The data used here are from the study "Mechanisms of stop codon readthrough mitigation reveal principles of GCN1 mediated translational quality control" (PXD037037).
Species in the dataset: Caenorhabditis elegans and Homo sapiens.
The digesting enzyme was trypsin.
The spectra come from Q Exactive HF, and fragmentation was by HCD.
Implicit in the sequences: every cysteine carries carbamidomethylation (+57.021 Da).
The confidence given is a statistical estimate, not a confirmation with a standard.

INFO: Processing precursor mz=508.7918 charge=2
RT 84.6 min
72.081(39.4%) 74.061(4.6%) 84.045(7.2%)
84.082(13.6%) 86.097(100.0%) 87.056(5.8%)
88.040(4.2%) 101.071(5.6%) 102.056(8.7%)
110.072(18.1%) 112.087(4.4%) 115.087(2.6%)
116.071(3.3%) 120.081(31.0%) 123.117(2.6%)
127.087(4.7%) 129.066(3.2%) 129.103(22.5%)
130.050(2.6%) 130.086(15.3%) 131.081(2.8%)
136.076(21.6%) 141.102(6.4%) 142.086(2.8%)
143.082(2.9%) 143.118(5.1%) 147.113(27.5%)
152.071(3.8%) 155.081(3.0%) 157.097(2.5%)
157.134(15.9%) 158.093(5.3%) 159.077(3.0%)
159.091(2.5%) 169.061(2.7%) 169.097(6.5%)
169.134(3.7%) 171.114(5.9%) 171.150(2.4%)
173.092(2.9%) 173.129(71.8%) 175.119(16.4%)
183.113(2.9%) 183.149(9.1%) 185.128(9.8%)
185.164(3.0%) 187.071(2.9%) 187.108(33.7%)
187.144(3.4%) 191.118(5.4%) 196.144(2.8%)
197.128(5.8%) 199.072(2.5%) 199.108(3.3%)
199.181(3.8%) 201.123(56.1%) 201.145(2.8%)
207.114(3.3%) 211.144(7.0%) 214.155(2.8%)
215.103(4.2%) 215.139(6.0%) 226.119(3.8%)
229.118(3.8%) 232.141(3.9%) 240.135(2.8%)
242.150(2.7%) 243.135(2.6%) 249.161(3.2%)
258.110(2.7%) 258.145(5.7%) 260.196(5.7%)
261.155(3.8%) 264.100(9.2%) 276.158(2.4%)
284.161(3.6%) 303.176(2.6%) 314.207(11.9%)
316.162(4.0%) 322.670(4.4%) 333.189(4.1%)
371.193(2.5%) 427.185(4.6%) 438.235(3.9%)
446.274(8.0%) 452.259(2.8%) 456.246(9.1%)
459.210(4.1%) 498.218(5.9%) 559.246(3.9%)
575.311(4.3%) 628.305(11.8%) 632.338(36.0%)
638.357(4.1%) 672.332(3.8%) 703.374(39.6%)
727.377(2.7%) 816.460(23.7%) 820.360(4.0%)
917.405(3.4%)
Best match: SLLAGELTGR (near certain)
Chemical formula: C43H77N13O15 | Precursor mass error: +2.8 ppm | Backbone bonds with an ion: 8 of 9 | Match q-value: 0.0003 | Source protein: phosphoglucomutase (alpha-D-glucose-1,6-bisphosphate-dependent) (pgm-1, Q21742) | Residues: 213-222 | Species: Caenorhabditis elegans | Order taken from the database: S1-L2
Annotation: 175.119 = y1; 232.141 = y2; 333.189 = y3; 446.274 = y4; 575.311 = y5; 632.338 = y6; 703.374 = y7; 816.460 = y8; 201.123 = b2; 314.207 = b3; 158.093 = y1-17; 316.162 = y3-17; 183.113 = b2-18; 173.129 = a2; 101.071 = int. AG-28; 129.066 = int. AG; 131.081 = int. TG-28; 157.134 = int. LA-28; 159.077 = int. TG; 169.061 = int. GE-18; 185.128 = int. LA; 187.071 = int. GE; 187.144 = int. LT-28; 197.128 = int. LT-18; 215.139 = int. LT; 242.150 = int. LAG; 243.135 = int. EL; 258.110 = int. AGE; 371.193 = int. LAGE; 74.061 = Imm-T; 84.045 = Imm-E-18; 86.097 = Imm-L/I; 102.056 = Imm-E; 112.087 = Imm-R-17